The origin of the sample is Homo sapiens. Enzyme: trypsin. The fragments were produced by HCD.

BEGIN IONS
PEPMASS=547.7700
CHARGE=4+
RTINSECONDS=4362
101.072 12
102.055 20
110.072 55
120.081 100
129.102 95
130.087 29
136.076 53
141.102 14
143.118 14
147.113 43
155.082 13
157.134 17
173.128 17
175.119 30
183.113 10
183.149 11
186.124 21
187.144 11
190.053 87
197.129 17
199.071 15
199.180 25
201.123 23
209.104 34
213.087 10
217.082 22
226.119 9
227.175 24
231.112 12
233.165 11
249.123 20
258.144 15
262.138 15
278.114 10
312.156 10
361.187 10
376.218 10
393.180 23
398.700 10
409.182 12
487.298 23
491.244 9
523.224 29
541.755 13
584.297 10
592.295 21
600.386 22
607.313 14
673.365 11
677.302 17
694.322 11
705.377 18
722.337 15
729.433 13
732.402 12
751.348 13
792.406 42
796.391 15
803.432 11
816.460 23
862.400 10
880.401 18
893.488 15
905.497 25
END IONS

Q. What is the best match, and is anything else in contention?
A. HAAENPGKYNILGTN(deam)TIMDK (prob. 0.90)

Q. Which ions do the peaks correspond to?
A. [(102.06, "imm. E"), (110.07, "imm. H"), (129.10, "y1-18"), (130.09, "y1-17"), (136.08, "imm. Y"), (147.11, "y1"), (209.10, "b2"), (262.14, "y2"), (393.18, "y3"), (409.18, "b4"), (523.22, "b5"), (541.76, "b10(2+)"), (607.31, "y5"), (673.37, "int(PGKYNI)"), (677.30, "b7"), (722.34, "y6"), (862.40, "y8-18"), (880.40, "y8")]

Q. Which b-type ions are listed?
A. b2, b4, b5, b7 and b10.

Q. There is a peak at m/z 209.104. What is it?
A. That's b2 at m/z 209.104, in other words the first 2 residues (HA), charge 1+.